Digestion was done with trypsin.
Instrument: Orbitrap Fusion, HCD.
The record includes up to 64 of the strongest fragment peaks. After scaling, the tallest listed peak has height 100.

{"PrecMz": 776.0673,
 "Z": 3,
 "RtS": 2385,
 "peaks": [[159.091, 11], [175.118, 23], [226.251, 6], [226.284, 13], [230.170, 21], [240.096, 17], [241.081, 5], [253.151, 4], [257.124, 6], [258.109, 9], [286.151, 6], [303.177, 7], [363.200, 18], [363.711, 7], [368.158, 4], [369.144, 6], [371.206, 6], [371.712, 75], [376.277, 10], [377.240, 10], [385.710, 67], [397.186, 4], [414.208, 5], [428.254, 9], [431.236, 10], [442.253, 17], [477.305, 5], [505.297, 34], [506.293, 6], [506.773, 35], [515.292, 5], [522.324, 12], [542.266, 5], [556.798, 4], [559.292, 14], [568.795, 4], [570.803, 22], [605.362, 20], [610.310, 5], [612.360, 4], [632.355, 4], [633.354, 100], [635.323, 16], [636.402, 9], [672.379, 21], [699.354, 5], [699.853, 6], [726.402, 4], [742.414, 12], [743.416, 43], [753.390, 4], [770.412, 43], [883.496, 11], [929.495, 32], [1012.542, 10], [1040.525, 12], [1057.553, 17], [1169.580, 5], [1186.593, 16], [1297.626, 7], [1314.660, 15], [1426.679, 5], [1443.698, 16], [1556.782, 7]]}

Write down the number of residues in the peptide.
Number of residues: 16.

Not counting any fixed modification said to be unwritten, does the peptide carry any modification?
Yes. The peptide carries the following: a TMT 6/10/11-plex tag on the N-terminus.

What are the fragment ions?
175.118 (y(1)+); 303.177 (y(2)+); 431.236 (y(3)+); 559.292 (y(4)+); 672.379 (y(5)+); 743.416 (y(6)+); 929.495 (y(7)+); 1057.553 (y(8)+); 1186.593 (y(9)+); 1314.660 (y(10)+); 1443.698 (y(11)+); 1556.782 (y(12)+); 377.240 (b(1)+); 505.297 (b(2)+); 633.354 (b(3)+); 770.412 (b(4)+); 385.710 (b(4)++); 883.496 (b(5)+); 442.253 (b(5)++); 1012.542 (b(6)+); 506.773 (b(6)++); 570.803 (b(7)++); 635.323 (b(8)++); 699.354 (b(9)++); 286.151 (y(2)-NH3+); 414.208 (y(3)-NH3+); 542.266 (y(4)-NH3+); 1040.525 (y(8)-NH3+); 1169.580 (y(9)-NH3+); 1297.626 (y(10)-NH3+); 1426.679 (y(11)-NH3+); 753.390 (b(4)-NH3+); 477.305 (a(2)+); 605.362 (a(3)+); 240.096 (int. EQ-H2O); 257.124 (int. QQ); 258.109 (int. EQ); 371.206 (int. WAL); 159.091 (immonium W); 230.170 (intact tag); 699.853 (b(9)++ 13C)

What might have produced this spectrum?
(tmt)-FQQHLEQEQWALQQQR
P(correct): 0.99
Other contenders: none in contention

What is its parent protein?
Centrosomal protein of 131 kDa (CEP131, Q9UPN4), residues 778 to 793.

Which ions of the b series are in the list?
b1, b2, b3, b4, b5, b6, b7, b8 and b9.

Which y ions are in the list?
y1, y2, y3, y4, y5, y6, y7, y8, y9, y10, y11 and y12.